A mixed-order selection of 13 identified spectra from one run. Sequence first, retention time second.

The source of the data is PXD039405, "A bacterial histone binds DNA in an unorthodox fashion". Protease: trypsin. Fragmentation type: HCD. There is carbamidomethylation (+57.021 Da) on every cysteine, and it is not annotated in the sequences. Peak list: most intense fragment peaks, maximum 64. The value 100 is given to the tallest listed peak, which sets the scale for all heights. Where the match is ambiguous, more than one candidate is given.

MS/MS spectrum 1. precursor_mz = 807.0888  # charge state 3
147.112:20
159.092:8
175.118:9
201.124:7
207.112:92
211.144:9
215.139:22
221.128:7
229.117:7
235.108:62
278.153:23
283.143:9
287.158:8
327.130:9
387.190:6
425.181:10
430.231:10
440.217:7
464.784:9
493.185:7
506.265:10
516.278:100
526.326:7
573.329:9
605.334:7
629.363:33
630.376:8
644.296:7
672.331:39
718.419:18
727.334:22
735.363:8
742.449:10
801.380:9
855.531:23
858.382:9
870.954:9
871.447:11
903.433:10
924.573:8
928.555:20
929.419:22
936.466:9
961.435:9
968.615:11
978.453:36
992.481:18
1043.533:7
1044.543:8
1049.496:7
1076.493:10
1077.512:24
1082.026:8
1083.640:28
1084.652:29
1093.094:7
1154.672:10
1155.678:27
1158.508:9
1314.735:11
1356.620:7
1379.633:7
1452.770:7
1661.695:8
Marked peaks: 207.112 is a2; 235.108 is b2; 629.363 is y11²⁺; 278.153 is y2; 928.555 is y8; 147.112 is y1; 718.419 is y6; 1314.735 is y12; 506.265 is y4; 464.784 is y8²⁺; 936.466 is y17²⁺; 870.954 is y16²⁺; 605.334 is y5; 1043.533 is y19²⁺; 387.190 is int GTDL
Call: SFVTLMTMGHGTDLPILVEVMK
Match probability: 0.99
Eluted at 135.7 min

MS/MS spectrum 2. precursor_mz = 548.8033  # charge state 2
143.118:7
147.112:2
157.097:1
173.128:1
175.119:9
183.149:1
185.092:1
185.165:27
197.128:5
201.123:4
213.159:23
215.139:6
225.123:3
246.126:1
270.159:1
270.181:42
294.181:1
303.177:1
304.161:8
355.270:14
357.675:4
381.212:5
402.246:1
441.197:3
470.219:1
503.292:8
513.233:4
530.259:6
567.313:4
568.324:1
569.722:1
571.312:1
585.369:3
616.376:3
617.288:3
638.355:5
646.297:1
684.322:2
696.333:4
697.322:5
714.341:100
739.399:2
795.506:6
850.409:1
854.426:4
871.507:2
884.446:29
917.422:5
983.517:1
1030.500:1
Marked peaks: 714.341 is y6; 270.181 is b3; 884.446 is y8; 185.165 is a2; 213.159 is b2; 175.119 is y1; 304.161 is y2; 530.259 is y4; 357.675 is y6²⁺; 696.333 is y6-H2O; 513.233 is y4-NH3; 617.288 is y5; 157.097 is int VG; 983.517 is y9; 185.092 is int PS
Call: LVGIPSPEER
Match probability: 0.99
Further peaks fit a co-eluting peptide: KAEEISSGDLITVAGR/3 at m/z 549.30, with 303.177 is y3; 402.246 is y4; 503.292 is y5; 571.312 is b5; 616.376 is y6; 917.422 is b9; 1030.500 is b10
Eluted at 81.4 min

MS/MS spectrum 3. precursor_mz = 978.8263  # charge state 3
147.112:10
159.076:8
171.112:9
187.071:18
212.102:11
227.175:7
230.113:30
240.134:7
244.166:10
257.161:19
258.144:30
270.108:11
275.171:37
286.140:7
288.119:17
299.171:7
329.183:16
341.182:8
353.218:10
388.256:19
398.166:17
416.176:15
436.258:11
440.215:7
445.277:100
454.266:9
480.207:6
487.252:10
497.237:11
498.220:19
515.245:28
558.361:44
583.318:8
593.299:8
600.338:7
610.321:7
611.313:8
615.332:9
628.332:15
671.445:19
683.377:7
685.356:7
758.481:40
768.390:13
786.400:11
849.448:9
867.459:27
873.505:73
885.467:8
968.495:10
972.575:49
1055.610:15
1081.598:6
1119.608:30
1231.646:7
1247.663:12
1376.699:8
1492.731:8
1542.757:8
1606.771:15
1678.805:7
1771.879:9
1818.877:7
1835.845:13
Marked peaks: 445.277 is y4; 873.505 is y8; 972.575 is y9; 558.361 is y5; 758.481 is y7; 275.171 is y2; 230.113 is int TQ; 258.144 is y2-NH3; 1119.608 is y10; 515.245 is b5; 867.459 is b9-H2O; 388.256 is y3; 498.220 is b5-NH3; 671.445 is y6; 257.161 is y2-H2O; 187.071 is b2; 398.166 is b4-H2O; 288.119 is b3; 329.183 is int TQV; 1606.771 is y14; 416.176 is b4; 628.332 is b6; 1055.610 is y10-CH4SO; 768.390 is b8-H2O; 1247.663 is y11; 786.400 is b8; 212.102 is int TQ-H2O; 497.237 is b5-H2O; 270.108 is b3-H2O; 147.112 is y1; 487.252 is a5; 968.495 is b10-H2O; 1771.879 is y17-CH4SO; 615.332 is y11-H2O²⁺; 171.112 is int LG; 1376.699 is y12; 159.076 is a2; 885.467 is b9; 1542.757 is y14-CH4SO; 610.321 is b6-H2O; 600.338 is a6; 685.356 is b7; 299.171 is int GLQ; 227.175 is int LL; 1081.598 is b11-H2O
Call: GETQVLGTVTLGTADDEQM(+15.99)VDSLLGLQK
Match probability: 0.99
Eluted at 133.3 min

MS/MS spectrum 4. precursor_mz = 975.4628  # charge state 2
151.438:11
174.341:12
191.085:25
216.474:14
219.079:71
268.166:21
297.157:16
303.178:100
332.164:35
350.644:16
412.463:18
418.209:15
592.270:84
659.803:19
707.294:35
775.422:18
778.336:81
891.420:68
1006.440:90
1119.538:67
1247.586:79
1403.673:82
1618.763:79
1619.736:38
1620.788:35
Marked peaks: 303.178 is y3; 1006.440 is y10; 592.270 is y6; 1403.673 is y14; 778.336 is y8; 1618.763 is y17; 1247.586 is y12; 219.079 is b2; 891.420 is y9; 1119.538 is y11; 332.164 is b3; 707.294 is y7; 191.085 is a2; 268.166 is b3-CH4SO; 418.209 is y4
Call: M(+15.99)ALGGTGVQLDIADSSDGAR
Match probability: 0.99
Eluted at 103.0 min

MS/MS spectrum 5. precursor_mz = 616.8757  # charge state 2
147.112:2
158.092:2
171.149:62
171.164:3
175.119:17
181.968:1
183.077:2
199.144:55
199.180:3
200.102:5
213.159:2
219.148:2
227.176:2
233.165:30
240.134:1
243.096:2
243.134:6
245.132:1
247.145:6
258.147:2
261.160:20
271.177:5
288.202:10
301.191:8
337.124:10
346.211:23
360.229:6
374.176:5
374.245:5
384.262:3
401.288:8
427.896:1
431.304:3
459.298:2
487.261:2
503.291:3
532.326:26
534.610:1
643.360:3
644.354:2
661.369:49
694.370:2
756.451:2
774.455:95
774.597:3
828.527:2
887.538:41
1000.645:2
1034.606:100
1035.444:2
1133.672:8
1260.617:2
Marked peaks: 1034.606 is y8; 774.455 is y6; 171.149 is a2; 199.144 is b2; 661.369 is y5; 887.538 is y7; 233.165 is int FL-CO; 532.326 is y4; 346.211 is b3; 261.160 is int FL; 175.119 is y1; 288.202 is y2; 1133.672 is y9; 401.288 is y3; 360.229 is int VFL; 247.145 is int VF; 243.134 is int LE; 374.245 is int FLL; 271.177 is y2-NH3; 374.176 is int LEM; 199.180 is int LL-CO; 431.304 is a4; 643.360 is y5-H2O; 384.262 is y3-NH3; 219.148 is int VF-CO; 459.298 is b4; 227.176 is int LL; 487.261 is int LLEM; 756.451 is y6-H2O; 158.092 is y1-NH3; 245.132 is int ML
Call: VVFLLEMLLR
Match probability: 0.99
Eluted at 142.8 min

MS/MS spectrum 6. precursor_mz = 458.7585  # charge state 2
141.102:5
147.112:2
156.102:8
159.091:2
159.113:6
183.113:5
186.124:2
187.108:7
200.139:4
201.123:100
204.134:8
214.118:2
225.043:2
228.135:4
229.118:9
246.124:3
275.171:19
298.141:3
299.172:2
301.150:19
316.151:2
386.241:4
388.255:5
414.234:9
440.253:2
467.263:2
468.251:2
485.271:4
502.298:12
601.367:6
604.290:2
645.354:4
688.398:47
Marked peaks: 201.123 is a2; 688.398 is y7; 301.150 is int SVN; 275.171 is y3; 502.298 is y5; 229.118 is b2; 414.234 is int ISVN; 204.134 is y2; 187.108 is y2-NH3; 601.367 is y6; 388.255 is y4; 200.139 is int NI-CO; 485.271 is y5-NH3; 228.135 is int NI; 298.141 is b3-H2O; 147.112 is y1; 214.118 is int VN; 299.172 is int NIA; 186.124 is y2-H2O; 316.151 is b3
Call: DISVNIAGK
Match probability: 0.99
Eluted at 78.4 min

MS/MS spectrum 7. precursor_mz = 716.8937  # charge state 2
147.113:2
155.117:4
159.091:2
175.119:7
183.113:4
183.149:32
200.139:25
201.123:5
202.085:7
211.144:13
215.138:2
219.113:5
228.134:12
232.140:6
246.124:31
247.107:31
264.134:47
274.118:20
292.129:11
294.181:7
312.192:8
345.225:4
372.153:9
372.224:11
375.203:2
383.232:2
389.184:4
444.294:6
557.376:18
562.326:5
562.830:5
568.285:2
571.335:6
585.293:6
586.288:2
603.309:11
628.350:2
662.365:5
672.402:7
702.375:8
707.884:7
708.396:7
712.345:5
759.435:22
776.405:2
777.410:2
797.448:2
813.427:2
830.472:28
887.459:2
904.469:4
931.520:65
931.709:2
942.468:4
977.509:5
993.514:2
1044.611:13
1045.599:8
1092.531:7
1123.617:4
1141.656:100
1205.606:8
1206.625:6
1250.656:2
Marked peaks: 1141.656 is y11; 931.520 is y9; 264.134 is a2; 183.149 is int PI-CO; 830.472 is y8; 759.435 is y7; 274.118 is b2-H2O; 557.376 is y5; 211.144 is int PI; 1044.611 is y10; 603.309 is b5; 292.129 is b2; 372.153 is b3-NH3; 312.192 is int PIT; 294.181 is int PIT-H2O; 707.884 is p-H2O²⁺; 672.402 is y6; 175.119 is y1; 571.335 is y11²⁺; 232.140 is y2; 444.294 is y4; 562.830 is y11-H2O²⁺ isotope; 562.326 is y11-H2O²⁺; 389.184 is b3; 345.225 is y3; 215.138 is int IT; 586.288 is b5-NH3
Call: QYPITASDIVIGR
Match probability: 0.99
Eluted at 109.7 min

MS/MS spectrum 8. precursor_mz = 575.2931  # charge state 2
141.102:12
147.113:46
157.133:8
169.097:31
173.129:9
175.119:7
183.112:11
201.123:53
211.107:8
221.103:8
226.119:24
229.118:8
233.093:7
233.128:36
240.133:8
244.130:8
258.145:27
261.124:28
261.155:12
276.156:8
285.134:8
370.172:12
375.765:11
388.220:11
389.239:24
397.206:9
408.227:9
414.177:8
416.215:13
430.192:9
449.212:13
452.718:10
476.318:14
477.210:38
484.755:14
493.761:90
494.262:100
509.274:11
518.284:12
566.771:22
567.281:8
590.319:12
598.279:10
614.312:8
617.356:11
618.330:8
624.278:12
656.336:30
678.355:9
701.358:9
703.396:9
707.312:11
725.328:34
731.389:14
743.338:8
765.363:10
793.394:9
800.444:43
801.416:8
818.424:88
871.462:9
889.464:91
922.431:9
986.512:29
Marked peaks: 494.262 is y9²⁺ isotope; 889.464 is y8; 493.761 is y9²⁺; 818.424 is y7; 147.113 is y1; 233.128 is a2; 169.097 is int PA; 986.512 is y9; 261.124 is b2; 258.145 is y2-H2O; 389.239 is y3; 731.389 is y6; 484.755 is y9-H2O²⁺; 518.284 is y4; 141.102 is int PA-CO; 370.172 is int PASN; 617.356 is y5; 598.279 is int PASNVE; 430.192 is int SNVE; 276.156 is y2; 743.338 is b7-H2O
Call: YPASNVEIEK
Match probability: 0.99
Further peaks fit a co-eluting peptide: EVEHFTFNK/2 at m/z 575.78, with 229.118 is b2; 261.155 is y2; 408.227 is y3; 509.274 is y4; 656.336 is y5; 793.394 is y6
Eluted at 59.7 min

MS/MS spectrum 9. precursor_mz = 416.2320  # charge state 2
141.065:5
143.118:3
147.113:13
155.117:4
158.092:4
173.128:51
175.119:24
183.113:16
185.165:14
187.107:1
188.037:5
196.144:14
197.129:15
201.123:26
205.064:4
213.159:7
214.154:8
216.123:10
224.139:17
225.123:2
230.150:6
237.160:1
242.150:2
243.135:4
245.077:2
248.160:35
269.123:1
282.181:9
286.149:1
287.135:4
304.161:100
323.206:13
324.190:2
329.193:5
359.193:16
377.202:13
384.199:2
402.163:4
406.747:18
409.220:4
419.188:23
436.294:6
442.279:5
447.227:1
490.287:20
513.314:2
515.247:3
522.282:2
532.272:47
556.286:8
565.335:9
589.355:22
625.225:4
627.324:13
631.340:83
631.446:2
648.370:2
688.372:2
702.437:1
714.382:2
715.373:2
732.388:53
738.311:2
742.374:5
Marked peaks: 304.161 is y2; 631.340 is y5; 732.388 is y6; 173.128 is a2; 532.272 is y4; 201.123 is b2; 175.119 is y1; 419.188 is y3; 183.113 is b2-H2O; 185.165 is int VL-CO; 282.181 is b3-H2O; 213.159 is int VL; 158.092 is y1-NH3; 287.135 is y2-NH3; 402.163 is y3-NH3; 515.247 is y4-NH3; 245.077 is int DE; 714.382 is y6-H2O; 286.149 is y2-H2O
Call: VTVLDER
Match probability: 0.99
Eluted at 56.4 min

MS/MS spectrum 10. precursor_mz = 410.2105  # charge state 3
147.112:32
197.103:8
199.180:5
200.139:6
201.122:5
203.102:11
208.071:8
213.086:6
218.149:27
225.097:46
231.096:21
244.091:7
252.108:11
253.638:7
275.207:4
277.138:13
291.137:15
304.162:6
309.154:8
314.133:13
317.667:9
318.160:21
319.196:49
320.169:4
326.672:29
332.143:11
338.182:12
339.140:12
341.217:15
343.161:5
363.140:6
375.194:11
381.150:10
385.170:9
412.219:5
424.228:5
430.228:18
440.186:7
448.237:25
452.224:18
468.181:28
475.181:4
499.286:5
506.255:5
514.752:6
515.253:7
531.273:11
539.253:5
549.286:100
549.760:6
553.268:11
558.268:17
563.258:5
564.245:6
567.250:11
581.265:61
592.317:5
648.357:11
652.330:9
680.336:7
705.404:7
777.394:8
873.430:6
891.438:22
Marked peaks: 549.286 is y5; 581.265 is b5; 319.196 is y3; 225.097 is int SH; 147.112 is y1; 468.181 is int SHNE; 218.149 is y2; 448.237 is y4; 891.438 is y8; 231.096 is int TE; 452.224 is b4; 430.228 is y4-H2O; 558.268 is y10²⁺; 291.137 is b5²⁺; 314.133 is int TET-H2O; 338.182 is b3; 339.140 is int SHN; 203.102 is int TE-CO; 332.143 is int TET; 252.108 is int HN; 531.273 is y5-H2O; 553.268 is a5; 648.357 is y6; 381.150 is int HNE; 777.394 is y7; 197.103 is int SH-CO; 680.336 is b6; 515.253 is y9²⁺ isotope; 244.091 is int NE; 200.139 is y2-H2O; 549.760 is y10-NH3²⁺; 873.430 is y8-H2O; 213.086 is int TE-H2O; 514.752 is y9²⁺; 363.140 is int HNE-H2O; 563.258 is b5-H2O; 343.161 is int NEV; 424.228 is a4; 201.122 is b2; 320.169 is b3-H2O
Call: LSHNEVTETAK
Match probability: 0.99
Eluted at 34.6 min

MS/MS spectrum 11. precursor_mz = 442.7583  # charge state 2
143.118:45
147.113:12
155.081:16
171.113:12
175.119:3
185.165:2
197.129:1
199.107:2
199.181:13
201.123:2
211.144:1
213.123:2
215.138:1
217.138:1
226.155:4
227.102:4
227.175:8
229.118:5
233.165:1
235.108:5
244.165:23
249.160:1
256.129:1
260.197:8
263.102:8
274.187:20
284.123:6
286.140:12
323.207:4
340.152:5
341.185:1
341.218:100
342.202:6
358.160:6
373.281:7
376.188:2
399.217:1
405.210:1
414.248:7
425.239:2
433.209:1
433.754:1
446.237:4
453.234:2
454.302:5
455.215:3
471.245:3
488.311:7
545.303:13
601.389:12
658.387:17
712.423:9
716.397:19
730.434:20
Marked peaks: 730.434 is y6; 155.081 is b2; 601.389 is y5; 147.113 is y1; 712.423 is y6-H2O; 260.197 is y2; 414.248 is y7²⁺; 373.281 is y3; 488.311 is y4; 358.160 is int EID; 342.202 is int IDL; 284.123 is b3; 340.152 is int EID-H2O; 471.245 is int EIDL; 455.215 is int PEID; 433.754 is p-H2O²⁺; 256.129 is a3
Call: GPEIDLLK
Match probability: 0.99
Further peaks fit a co-eluting peptide: GLDFIPPK/2 at m/z 443.76, with 171.113 is b2; 244.165 is y2; 286.140 is b3; 341.218 is y3; 433.209 is b4; 454.302 is y4; 716.397 is y6
Eluted at 92.7 min

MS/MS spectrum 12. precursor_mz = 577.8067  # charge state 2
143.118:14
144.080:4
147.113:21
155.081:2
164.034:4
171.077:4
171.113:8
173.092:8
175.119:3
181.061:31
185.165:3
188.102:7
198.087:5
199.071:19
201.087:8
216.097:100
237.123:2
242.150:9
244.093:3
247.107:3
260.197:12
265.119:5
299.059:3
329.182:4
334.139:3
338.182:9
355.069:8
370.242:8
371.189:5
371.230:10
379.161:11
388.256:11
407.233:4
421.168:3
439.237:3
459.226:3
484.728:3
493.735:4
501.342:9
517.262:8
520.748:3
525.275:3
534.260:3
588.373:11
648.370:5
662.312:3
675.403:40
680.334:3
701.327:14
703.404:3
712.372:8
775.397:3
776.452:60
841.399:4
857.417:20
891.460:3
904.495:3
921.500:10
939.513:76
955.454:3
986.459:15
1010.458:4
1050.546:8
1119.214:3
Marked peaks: 216.097 is b2; 939.513 is y8; 776.452 is y7; 675.403 is y6; 147.113 is y1; 199.071 is b2-NH3; 260.197 is y2; 379.161 is b3; 588.373 is y5; 388.256 is y3; 921.500 is y8-H2O; 371.230 is y3-NH3; 501.342 is y4; 242.150 is int LQ; 370.242 is y3-H2O; 1050.546 is y9-NH3; 188.102 is a2; 265.119 is int YT; 198.087 is b2-H2O; 329.182 is int SLQ; 247.107 is int YT-H2O; 237.123 is int YT-CO
Call: SQYTSSLQLK
Match probability: 0.99
Eluted at 67.8 min

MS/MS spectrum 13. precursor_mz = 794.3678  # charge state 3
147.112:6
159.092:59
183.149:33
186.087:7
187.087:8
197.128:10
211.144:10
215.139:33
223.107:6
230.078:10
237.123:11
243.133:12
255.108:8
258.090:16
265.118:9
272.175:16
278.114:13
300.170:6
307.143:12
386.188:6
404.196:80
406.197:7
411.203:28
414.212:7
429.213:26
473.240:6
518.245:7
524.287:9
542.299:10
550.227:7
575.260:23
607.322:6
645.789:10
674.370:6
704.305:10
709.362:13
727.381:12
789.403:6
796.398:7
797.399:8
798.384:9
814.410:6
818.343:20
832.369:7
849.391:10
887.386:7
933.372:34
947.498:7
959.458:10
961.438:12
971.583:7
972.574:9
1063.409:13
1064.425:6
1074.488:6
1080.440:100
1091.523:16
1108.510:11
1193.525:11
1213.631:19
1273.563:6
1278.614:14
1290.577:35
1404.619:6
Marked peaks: 1080.440 is y9; 404.196 is y3; 159.092 is immonium W; 1290.577 is y11; 933.372 is y8; 215.139 is a2; 183.149 is int PI-CO; 411.203 is b3-H2O; 429.213 is b3; 575.260 is y5; 818.343 is y7; 258.090 is int PC; 272.175 is int IW-CO; 1091.523 is b9; 709.362 is b6-H2O; 1063.409 is y9-NH3; 278.114 is int YN; 307.143 is y2; 243.133 is b2; 727.381 is b6; 1193.525 is y10; 704.305 is y6; 959.458 is b8-H2O; 211.144 is int PI; 542.299 is b4; 645.789 is y11²⁺; 230.078 is int DN; 524.287 is b4-H2O; 186.087 is int NA; 414.212 is int WIN; 796.398 is b7-H2O; 300.170 is int IW; 814.410 is b7; 386.188 is y3-H2O; 147.112 is y1; 1404.619 is y12; 473.240 is int PIFD; 1074.488 is b9-NH3
Call: EIWINASYNPIFDNEGNPCK
Match probability: 0.99
Eluted at 128.3 min